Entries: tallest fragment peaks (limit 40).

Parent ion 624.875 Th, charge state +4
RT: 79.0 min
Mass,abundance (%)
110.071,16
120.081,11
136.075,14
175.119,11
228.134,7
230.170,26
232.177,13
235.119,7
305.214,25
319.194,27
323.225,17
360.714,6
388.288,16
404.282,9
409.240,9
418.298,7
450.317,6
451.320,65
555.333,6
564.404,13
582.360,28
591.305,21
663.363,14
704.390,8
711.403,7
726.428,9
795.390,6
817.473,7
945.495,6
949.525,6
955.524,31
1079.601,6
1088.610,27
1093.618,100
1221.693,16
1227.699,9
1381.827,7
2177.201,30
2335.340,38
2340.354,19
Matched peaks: y1 +K(+304.21) = 451.320; y2 +M = 582.360; y3 +E = 711.403; y5 +PF = 955.524; b4^2 = 555.333; Imm-F = 120.081; intact tag = 305.214
Peptide: (+304.21)-GK(+304.21)WEK(+304.21)PFEMK(+304.21)
Posterior probability: 99%
Modified residues: a TMTpro tag on the N-terminus, a TMTpro tag on K2, a TMTpro tag on K5 and a TMTpro tag on K10; Chemical formula: C92[13C]28H190N18[15N]8O27S; Calculated monoisotopic mass: 2495.4717 Da; Cleavages seen: 5 of 9; Protein match: Alpha-1-antiproteinase (SERPINA1, P34955)

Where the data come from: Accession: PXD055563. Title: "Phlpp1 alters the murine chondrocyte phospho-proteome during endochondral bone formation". This sample is of Mus musculus origin. Experimental condition: material: chondrocytes; extract: total protein (unenriched); fraction: 07. The digest was prepared with trypsin. Measurements were performed with Orbitrap Fusion Lumos as the instrument.